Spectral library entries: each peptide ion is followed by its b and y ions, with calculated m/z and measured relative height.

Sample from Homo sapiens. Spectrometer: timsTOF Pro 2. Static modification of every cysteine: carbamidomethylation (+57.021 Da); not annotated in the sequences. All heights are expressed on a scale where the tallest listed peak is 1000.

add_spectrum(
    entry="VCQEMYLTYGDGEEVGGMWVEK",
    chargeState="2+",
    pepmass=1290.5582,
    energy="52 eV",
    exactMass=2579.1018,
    mz=[561.303, 806.387, 749.365, 924.395, 648.248, 388.165, 811.311, 517.208, 1656.721, 1220.562, 905.455, 1025.443, 1392.610, 1245.528, 1034.498, 1555.673],
    rel=[1000, 932, 864, 830, 784, 773, 682, 545, 523, 455, 409, 307, 261, 250, 205, 102],
    ion=["y4", "y7", "y6", "b7", "b5", "b3", "b6", "b4", "y15", "y11", "y8", "b8", "y13", "b10", "y9", "y14"]
)

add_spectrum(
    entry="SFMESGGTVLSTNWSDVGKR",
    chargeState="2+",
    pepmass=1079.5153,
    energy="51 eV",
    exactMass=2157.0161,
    mz=[360.235, 661.363, 1009.466, 574.331, 1262.649, 896.382, 696.266, 797.313, 459.304, 847.442, 1062.533, 961.485, 1576.808, 1149.565, 1699.727, 1663.840],
    rel=[1000, 760, 750, 702, 702, 683, 596, 577, 548, 529, 461, 414, 414, 336, 240, 183],
    ion=["y3", "y6", "b10", "y5", "y11", "b9", "b7", "b8", "y4", "y7", "y9", "y8", "y15", "y10", "b16", "y16"]
)

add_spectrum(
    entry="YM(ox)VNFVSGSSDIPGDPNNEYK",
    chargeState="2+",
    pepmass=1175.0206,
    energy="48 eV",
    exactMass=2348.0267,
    mz=[1033.458, 671.286, 770.354, 764.357, 1088.472],
    rel=[1000, 536, 355, 232, 58],
    ion=["y9", "b5", "b6", "y6", "b10"]
)

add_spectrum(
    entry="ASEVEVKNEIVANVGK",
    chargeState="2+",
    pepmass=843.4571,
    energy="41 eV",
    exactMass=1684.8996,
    mz=[303.203, 615.298, 1071.616, 288.119, 943.521, 1198.631, 1383.711, 488.283],
    rel=[1000, 962, 688, 604, 557, 538, 538, 453],
    ion=["y3", "b6", "y10", "b3", "y9", "b11", "b13", "y5"]
)

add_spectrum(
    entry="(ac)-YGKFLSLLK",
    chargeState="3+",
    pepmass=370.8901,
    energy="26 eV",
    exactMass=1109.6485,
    mz=[263.103, 538.266, 391.198, 573.397, 460.313, 651.350, 260.197, 738.382, 720.465],
    rel=[1000, 972, 877, 792, 623, 604, 576, 557, 472],
    ion=["b2", "b4", "b3", "y5", "y4", "b5", "y2", "b6", "y6"]
)

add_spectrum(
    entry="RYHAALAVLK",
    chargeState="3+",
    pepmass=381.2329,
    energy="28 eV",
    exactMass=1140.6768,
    mz=[229.119, 320.172, 457.231, 543.386, 712.389, 882.494, 599.305, 783.426],
    rel=[1000, 740, 732, 610, 577, 415, 382, 163],
    ion=["b3 2+", "b2", "b3", "y5", "b6", "b8", "b5", "b7"]
)

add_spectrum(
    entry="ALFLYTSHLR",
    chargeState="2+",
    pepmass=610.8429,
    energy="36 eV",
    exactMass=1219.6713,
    mz=[613.342, 889.489, 1036.557, 512.294, 445.281, 425.262, 332.197, 1149.641, 776.405],
    rel=[1000, 950, 538, 413, 400, 283, 229, 200, 188],
    ion=["y5", "y7", "y8", "y4", "b4", "y3", "b3", "y9", "y6"]
)

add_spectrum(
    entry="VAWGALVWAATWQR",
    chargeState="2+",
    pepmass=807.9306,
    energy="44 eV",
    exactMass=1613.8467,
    mz=[661.342, 1017.526, 1258.669, 590.305, 414.214, 732.379, 598.335, 918.458, 1130.611, 1025.557, 697.403, 883.482, 954.520, 485.251, 489.257, 1444.748],
    rel=[1000, 958, 751, 570, 552, 552, 545, 521, 521, 509, 442, 430, 394, 382, 364, 315],
    ion=["y5", "y8", "y11", "y4", "b4", "y6", "b6", "y7", "y9", "b10", "b7", "b8", "b9", "b5", "y3", "y12"]
)